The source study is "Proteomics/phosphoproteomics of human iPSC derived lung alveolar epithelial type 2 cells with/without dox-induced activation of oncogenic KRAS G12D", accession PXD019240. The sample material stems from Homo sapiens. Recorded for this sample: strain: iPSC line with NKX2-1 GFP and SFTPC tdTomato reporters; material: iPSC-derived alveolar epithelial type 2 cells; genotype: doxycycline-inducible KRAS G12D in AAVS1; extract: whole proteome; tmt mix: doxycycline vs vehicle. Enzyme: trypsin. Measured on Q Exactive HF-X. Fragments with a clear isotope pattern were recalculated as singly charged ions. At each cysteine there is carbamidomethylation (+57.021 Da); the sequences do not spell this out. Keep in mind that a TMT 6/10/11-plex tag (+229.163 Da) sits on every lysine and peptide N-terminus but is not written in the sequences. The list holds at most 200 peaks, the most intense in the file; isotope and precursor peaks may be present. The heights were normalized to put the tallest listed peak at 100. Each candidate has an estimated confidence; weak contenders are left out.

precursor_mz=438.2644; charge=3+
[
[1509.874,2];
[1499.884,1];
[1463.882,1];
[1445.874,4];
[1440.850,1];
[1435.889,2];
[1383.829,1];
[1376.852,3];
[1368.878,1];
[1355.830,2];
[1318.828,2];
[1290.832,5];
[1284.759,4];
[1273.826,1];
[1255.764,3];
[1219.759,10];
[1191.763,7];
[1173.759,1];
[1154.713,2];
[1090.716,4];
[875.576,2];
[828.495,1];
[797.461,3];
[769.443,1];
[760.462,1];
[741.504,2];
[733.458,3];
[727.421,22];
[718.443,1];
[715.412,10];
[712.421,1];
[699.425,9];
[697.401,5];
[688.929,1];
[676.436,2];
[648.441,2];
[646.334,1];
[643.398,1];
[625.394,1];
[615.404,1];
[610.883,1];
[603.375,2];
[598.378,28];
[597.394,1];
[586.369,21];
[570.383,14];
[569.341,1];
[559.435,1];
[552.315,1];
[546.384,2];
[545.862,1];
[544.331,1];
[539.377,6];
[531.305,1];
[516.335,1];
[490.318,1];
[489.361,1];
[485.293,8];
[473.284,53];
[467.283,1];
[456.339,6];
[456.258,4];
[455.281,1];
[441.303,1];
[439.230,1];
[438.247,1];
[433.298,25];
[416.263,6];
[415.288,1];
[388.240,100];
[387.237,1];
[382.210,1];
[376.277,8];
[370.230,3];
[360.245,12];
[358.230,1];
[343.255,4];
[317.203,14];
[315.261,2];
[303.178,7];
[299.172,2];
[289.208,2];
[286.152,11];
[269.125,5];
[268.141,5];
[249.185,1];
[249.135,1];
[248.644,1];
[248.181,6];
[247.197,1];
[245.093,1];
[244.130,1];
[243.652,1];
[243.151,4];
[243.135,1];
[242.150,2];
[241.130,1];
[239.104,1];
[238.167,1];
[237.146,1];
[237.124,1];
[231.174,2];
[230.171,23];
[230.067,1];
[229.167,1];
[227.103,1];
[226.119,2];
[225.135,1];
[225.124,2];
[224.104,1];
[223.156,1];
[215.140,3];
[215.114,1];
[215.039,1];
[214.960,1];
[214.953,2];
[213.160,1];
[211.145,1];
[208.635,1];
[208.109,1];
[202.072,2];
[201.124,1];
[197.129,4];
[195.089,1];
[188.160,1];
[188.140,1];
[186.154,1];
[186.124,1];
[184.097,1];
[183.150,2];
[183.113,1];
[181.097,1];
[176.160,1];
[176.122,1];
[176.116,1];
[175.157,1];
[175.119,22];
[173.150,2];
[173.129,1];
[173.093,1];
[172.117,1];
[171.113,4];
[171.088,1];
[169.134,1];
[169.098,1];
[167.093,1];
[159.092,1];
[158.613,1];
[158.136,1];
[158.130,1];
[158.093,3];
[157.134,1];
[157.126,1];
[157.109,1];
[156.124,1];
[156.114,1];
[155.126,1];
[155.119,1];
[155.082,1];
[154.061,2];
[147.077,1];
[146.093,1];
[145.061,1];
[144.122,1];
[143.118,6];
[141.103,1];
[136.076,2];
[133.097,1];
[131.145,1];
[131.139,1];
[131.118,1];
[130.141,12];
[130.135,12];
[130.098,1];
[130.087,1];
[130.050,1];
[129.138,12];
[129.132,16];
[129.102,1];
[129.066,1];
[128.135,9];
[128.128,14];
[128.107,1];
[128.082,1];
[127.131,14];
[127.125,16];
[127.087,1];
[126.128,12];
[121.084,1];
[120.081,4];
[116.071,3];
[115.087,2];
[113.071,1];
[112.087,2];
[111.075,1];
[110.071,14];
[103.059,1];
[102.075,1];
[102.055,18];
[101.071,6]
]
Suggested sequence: SAPLEIGLQR
Conf.: 99%
Lower-ranked matches: nothing close
Modified residues: only the fixed ones | Molecular formula: C55[13C]4H102N15[15N]O17 | Matched intensity: 70% | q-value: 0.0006 | Taxon: Homo sapiens | Observed mass: 1311.771 Da
Assignments: 101.07 imm Q, 102.06 imm E, 102.08 imm Q M+1, 103.06 imm E M+1, 112.09 imm R-NH3, 126.13 reporter ion, 127.13 reporter ion, 127.13 reporter ion, 128.13 reporter ion, 128.14 reporter ion, 129.13 reporter ion, 129.14 reporter ion, 130.14 reporter ion, 130.14 reporter ion, 131.14 reporter ion, 131.15 reporter ion, 141.10 int. AP-CO, 143.12 int. IG-CO, 144.12 int. IG-CO M+1, 157.11 y1-H2O, 158.09 y1-NH3, 169.10 int. AP, 171.11 int. IG, 172.12 int. IG M+1, 175.12 y1, 176.12 y1 M+1, 183.15 int. PL-CO, 208.64 y3++, 211.15 int. PL, 215.14 int. LE-CO, 225.12 int. LE-H2O, 230.17 whole tag, 231.17 whole tag M+1, 237.15 y4++, 242.15 int. LQ, 243.14 int. LE, 286.15 y2-NH3, 289.21 a1, 299.17 int. GLQ, 303.18 y2, 317.20 b1, 360.25 a2, 370.23 b2-H2O, 388.24 b2, 416.26 y3, 456.26 y4-NH3, 467.28 b3-H2O, 473.28 y4, 485.29 b3, 569.34 y5-NH3, 570.38 a4, 586.37 y5, 598.38 b4, 697.40 y6-H2O, 699.43 a5, 715.41 y6, 727.42 b5, 828.50 y7